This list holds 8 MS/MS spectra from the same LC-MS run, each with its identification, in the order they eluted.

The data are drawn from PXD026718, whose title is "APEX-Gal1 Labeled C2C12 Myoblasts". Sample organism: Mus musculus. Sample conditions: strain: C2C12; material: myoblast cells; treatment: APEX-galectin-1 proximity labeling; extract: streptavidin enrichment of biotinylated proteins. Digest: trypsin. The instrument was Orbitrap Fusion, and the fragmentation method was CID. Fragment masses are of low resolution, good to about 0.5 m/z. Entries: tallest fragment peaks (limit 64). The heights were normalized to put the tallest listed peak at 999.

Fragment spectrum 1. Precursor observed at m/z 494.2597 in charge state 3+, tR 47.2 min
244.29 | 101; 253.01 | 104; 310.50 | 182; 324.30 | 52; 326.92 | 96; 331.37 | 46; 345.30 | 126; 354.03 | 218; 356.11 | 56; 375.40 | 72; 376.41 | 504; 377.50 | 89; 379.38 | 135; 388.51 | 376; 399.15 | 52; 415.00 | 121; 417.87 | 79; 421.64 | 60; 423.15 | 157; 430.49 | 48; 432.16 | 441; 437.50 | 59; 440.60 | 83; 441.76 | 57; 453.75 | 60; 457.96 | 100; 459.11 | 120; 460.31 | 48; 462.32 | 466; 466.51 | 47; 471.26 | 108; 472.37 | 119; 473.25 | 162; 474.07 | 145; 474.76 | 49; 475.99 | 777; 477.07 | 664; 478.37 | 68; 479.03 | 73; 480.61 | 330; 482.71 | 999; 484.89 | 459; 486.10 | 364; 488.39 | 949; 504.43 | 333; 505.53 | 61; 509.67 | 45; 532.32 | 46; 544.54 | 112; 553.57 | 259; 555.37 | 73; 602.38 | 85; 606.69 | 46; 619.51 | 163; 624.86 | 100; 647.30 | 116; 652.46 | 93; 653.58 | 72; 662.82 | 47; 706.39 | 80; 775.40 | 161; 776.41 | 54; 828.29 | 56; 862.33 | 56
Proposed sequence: [TMT6plex]-SASGDQSDQK[TMT6plex]
Certainty: 99%
Protein's organism: Mus musculus; Stretches of unproven order: S1-G4
Interpreted peaks: 488.39 is precursor-H2O 3+ | 376.41 is y1 | 432.16 is b7 2+ | 388.51 is b6 2+ | 504.43 is y2 | 480.61 is b8-H2O 2+ | 553.57 is b9 2+ | 354.03 is y4 2+ | 310.50 is y3 2+ | 619.51 is y3 | 775.40 is b6 | 379.38 is b6-H2O 2+ | 647.30 is b5 | 544.54 is b9-H2O 2+ | 253.01 is y2 2+ | 377.50 is y1 isotope | 417.87 is y5 2+ | 505.53 is y2 isotope | 776.41 is b6 isotope | 324.30 is b5 2+ | 532.32 is b4

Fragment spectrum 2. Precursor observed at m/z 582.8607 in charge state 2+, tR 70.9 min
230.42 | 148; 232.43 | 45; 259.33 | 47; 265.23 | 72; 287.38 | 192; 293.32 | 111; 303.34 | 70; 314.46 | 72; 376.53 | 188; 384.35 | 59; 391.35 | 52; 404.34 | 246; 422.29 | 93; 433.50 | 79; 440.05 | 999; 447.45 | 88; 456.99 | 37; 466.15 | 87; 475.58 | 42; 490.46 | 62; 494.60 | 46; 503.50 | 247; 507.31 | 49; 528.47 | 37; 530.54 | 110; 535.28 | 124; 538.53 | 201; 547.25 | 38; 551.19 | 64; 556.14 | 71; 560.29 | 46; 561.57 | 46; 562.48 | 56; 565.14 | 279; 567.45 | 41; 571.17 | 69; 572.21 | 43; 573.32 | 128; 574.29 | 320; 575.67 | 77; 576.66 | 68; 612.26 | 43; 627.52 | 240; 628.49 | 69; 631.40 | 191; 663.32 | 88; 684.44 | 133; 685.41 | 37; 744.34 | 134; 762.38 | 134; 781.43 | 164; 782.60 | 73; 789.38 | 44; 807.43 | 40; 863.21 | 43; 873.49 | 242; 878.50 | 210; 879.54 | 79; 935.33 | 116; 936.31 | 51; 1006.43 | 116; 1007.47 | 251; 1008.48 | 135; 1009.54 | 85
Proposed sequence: [TMT6plex]-GPPGPPGK[TMT6plex]
Certainty: 99%
Stretches of unproven order: none
Interpreted peaks: 440.05 is y7 2+ | 574.29 is precursor-H2O 2+ | 627.52 is y4 | 878.50 is y7 | 538.53 is b4 | 287.38 is b1 | 376.53 is y1 | 781.43 is y6 | 684.44 is y5 | 530.54 is y3 | 433.50 is y2 | 879.54 is y7 isotope | 782.60 is y6 isotope | 314.46 is y4 2+ | 628.49 is y4 isotope | 384.35 is b2 | 391.35 is y6 2+ | 259.33 is a1 | 789.38 is b7 | 685.41 is y5 isotope

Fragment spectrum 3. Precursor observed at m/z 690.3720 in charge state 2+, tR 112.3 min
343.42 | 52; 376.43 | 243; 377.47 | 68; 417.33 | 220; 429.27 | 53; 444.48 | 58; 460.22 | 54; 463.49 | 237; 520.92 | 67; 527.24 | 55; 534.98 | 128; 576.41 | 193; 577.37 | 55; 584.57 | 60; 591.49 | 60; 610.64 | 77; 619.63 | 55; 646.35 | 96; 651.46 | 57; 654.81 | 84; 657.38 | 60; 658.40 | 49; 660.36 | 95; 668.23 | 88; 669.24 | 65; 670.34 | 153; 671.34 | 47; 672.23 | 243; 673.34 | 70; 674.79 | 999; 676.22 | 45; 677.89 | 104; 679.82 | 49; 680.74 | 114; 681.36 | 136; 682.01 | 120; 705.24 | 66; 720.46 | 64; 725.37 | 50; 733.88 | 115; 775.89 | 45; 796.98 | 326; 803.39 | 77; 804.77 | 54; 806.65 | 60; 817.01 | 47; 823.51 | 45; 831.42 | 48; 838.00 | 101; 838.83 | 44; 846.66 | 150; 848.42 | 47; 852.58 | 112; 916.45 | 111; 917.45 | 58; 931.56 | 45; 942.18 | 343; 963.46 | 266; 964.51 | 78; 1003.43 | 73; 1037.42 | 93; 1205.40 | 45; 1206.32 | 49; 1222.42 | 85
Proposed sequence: [TMT6plex]-LTFEQDIER
Certainty: 90%
Protein's organism: Mus musculus; Stretches of unproven order: I7-R9
Interpreted peaks: 963.46 is b6 | 417.33 is y3 | 681.36 is precursor-H2O 2+ | 660.36 is y5 | 1037.42 is y8 | 964.51 is b6 isotope | 720.46 is b4 | 591.49 is b3 | 444.48 is b2 | 343.42 is b1 | 831.42 is b5-NH3 | 848.42 is b5

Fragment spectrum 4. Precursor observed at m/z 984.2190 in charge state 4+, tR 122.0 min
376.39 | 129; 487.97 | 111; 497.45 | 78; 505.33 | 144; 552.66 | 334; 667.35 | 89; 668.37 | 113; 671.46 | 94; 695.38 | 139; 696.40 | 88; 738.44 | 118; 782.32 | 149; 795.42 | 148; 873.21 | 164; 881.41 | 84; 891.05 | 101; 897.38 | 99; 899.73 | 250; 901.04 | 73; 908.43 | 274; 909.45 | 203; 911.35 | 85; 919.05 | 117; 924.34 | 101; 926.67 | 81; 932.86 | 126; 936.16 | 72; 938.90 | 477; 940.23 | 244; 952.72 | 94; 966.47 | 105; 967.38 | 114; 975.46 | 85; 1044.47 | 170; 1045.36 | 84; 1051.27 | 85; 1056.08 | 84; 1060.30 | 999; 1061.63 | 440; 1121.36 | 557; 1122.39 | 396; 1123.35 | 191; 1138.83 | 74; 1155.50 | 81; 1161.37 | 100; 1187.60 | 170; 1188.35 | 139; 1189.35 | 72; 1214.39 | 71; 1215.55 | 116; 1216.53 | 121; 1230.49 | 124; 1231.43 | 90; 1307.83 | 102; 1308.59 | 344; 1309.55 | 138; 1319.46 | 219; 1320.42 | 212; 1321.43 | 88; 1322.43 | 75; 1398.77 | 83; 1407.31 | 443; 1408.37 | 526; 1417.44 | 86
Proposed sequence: [TMT6plex]-APASDYGTEPTPSGPSAPGGTDTTSQLSYENYEK[TMT6plex]
Certainty: 90%
Protein's organism: Mus musculus; Stretches of unproven order: A1-E9, P10-T11, P12-G14, S16-A17, P18-L27, S28-Y29
Interpreted peaks: 1060.30 is y17 2+ | 1121.36 is b9 | 1407.31 is y25 2+ | 1122.39 is b9 isotope | 1308.59 is y23 2+ | 908.43 is b17 2+ | 1319.46 is b11 | 1320.42 is b11 isotope | 1187.60 is y20 2+ | 782.32 is y4 | 505.33 is y2 | 376.39 is y1 | 668.37 is y3 | 1161.37 is y7 | 911.35 is y5 | 1138.83 is y19 2+

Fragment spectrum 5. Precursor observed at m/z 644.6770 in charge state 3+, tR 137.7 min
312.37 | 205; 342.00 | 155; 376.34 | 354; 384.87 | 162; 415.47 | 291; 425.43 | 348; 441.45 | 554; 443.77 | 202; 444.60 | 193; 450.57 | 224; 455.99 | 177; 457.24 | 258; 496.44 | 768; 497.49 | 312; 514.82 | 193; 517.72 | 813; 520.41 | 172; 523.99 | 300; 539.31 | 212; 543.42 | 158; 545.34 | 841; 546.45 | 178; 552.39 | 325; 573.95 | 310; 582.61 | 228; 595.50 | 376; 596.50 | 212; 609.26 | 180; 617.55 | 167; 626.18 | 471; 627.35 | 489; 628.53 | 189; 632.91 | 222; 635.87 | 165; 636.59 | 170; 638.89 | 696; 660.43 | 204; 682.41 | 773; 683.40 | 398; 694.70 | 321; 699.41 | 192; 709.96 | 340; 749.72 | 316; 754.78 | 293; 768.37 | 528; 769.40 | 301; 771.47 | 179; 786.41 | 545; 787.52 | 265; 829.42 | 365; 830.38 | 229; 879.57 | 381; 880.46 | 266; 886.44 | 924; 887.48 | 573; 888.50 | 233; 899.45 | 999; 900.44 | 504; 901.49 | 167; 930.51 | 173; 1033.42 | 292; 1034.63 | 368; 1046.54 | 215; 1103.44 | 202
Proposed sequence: [TMT6plex]-EGEPGSLFGFSVALHR
Certainty: 99%
Protein's organism: Mus musculus; Stretches of unproven order: E1-E3, P4-G5
Interpreted peaks: 899.45 is b7 | 886.44 is y8 | 545.34 is b3 | 517.72 is y9 2+ | 682.41 is y6 | 496.44 is y4 | 638.89 is precursor-H2O 3+ | 887.48 is y8 isotope | 786.41 is b6 | 900.44 is b7 isotope | 626.18 is b10 2+ | 683.40 is y6 isotope | 879.57 is b15 2+ | 595.50 is y5 | 829.42 is y7 | 425.43 is y3 | 552.39 is b9 2+ | 694.70 is y13 2+ | 497.49 is y4 isotope | 573.95 is y10 2+ | 523.99 is b8 2+ | 754.78 is b13 2+ | 1033.42 is y9 | 415.47 is y7 2+ | 830.38 is y7 isotope | 1046.54 is b8 | 312.37 is y2 | 660.43 is b11-H2O 2+ | 443.77 is y8 2+ | 1103.44 is b9 | 514.82 is b8-H2O 2+ | 699.41 is b5 | 546.45 is b3 isotope | 617.55 is y11 2+ | 543.42 is b9-H2O 2+ | 342.00 is y6 2+

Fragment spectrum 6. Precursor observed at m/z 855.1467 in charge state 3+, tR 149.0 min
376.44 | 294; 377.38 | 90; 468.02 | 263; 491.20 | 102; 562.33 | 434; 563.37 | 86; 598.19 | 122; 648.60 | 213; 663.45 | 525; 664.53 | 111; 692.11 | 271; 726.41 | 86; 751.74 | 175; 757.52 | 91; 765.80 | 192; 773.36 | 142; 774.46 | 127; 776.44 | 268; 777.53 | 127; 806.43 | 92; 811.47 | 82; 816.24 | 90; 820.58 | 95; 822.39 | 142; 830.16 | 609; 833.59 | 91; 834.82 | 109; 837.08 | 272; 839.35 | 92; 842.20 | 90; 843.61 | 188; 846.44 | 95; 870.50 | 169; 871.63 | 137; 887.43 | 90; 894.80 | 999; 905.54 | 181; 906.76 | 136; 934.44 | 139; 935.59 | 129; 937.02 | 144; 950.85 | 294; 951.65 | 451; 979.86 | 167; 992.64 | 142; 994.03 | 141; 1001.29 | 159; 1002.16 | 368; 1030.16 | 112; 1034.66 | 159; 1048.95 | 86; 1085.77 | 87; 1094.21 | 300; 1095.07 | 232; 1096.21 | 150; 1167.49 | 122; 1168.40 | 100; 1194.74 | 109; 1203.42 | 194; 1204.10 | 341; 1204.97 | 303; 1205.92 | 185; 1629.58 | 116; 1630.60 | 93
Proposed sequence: [TMT6plex]-FSLK[TMT6plex]PYTSFEELTGEK[TMT6plex]
Certainty: 99%
Protein's organism: Mus musculus; Stretches of unproven order: S2-L3, P5-Y6
Interpreted peaks: 894.80 is b11 2+ | 830.16 is b10 2+ | 663.45 is y4 | 562.33 is y3 | 1094.21 is y15 2+ | 376.44 is y1 | 692.11 is b8 2+ | 776.44 is y5 | 468.02 is b4 2+ | 648.60 is b7 2+ | 765.80 is b9 2+ | 905.54 is y6 | 1034.66 is y7 | 992.64 is b13-H2O 2+ | 994.03 is y13 2+ | 777.53 is y5 isotope | 598.19 is b6 2+ | 1030.16 is b14 2+ | 664.53 is y4 isotope | 1194.74 is b6 | 806.43 is y12-H2O 2+ | 377.38 is y1 isotope | 563.37 is y3 isotope

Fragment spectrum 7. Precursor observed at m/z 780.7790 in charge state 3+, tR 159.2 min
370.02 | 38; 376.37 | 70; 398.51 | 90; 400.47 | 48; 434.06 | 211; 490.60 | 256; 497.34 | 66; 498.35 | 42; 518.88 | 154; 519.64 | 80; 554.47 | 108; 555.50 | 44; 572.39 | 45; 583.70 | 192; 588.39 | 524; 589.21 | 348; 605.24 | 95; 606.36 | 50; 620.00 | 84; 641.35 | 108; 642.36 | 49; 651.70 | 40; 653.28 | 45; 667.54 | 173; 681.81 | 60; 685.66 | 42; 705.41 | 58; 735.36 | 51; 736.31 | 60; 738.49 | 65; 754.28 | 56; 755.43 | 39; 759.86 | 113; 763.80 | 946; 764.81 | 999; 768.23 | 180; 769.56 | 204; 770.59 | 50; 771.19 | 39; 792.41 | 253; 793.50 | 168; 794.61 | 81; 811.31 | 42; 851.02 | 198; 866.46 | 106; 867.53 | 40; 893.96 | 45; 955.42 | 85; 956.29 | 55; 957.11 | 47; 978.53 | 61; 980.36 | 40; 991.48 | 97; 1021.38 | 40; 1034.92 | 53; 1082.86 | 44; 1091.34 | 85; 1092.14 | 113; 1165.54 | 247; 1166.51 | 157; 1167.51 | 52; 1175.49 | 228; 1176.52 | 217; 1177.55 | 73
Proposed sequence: [TMT6plex]-GLPGIAGALGEPGPLGISGPPGAR
Certainty: 99%
Protein's organism: Mus musculus; Stretches of unproven order: G1-I5, L9-E11, P12-L15, G16-I17, S18-R24
Interpreted peaks: 588.39 is y13 2+ | 1165.54 is b11 | 1175.49 is y13 | 667.54 is b5 | 1166.51 is b11 isotope | 554.47 is b4 or y6 | 641.35 is y7 | 866.46 is b8 | 398.51 is b7 2+ | 738.49 is b6 | 642.36 is y7 isotope | 811.31 is y9 | 867.53 is b8 isotope

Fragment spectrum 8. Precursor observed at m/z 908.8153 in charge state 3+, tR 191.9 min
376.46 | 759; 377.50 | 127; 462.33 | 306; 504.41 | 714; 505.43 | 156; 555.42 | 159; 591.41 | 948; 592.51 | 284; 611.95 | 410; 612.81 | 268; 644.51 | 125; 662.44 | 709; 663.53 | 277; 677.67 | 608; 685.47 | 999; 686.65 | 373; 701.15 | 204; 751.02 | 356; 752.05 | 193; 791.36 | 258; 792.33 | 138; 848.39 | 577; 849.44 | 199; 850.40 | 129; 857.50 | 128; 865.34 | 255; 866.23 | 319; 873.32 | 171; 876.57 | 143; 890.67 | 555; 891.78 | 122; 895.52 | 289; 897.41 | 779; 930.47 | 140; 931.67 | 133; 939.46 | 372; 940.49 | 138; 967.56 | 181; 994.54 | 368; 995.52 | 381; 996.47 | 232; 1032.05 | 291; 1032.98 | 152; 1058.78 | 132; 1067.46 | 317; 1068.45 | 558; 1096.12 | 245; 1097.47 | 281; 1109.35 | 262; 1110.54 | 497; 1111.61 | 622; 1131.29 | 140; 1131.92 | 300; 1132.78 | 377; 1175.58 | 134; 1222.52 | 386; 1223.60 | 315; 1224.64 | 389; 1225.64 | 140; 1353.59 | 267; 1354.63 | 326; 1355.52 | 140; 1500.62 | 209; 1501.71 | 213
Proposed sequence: [TMT6plex]-VEQVPIVDIMFNDFGEASQK[TMT6plex]
Certainty: 99%
Protein's organism: Mus musculus; Stretches of unproven order: V1-V4, P5-I6, D8-M10
Interpreted peaks: 685.47 is b4 | 591.41 is y3 | 376.46 is y1 | 504.41 is y2 | 662.44 is y4 | 677.67 is b10 2+ | 848.39 is y6 | 1110.54 is y8 | 1224.64 is y9 | 995.52 is y7 | 939.46 is b14 2+ | 994.54 is b7 | 751.02 is b11 2+ | 866.23 is y13 2+ | 1067.46 is b17 2+ | 1032.05 is b16 2+ | 895.52 is b6 | 592.51 is y3 isotope | 663.53 is y4 isotope | 791.36 is y5 | 996.47 is y7 isotope | 849.44 is y6 isotope | 967.56 is b15 2+ | 505.43 is y2 isotope | 1225.64 is y9 isotope | 792.33 is y5 isotope | 1175.58 is b19 2+ | 1058.78 is b17-H2O 2+ | 377.50 is y1 isotope | 644.51 is y4-H2O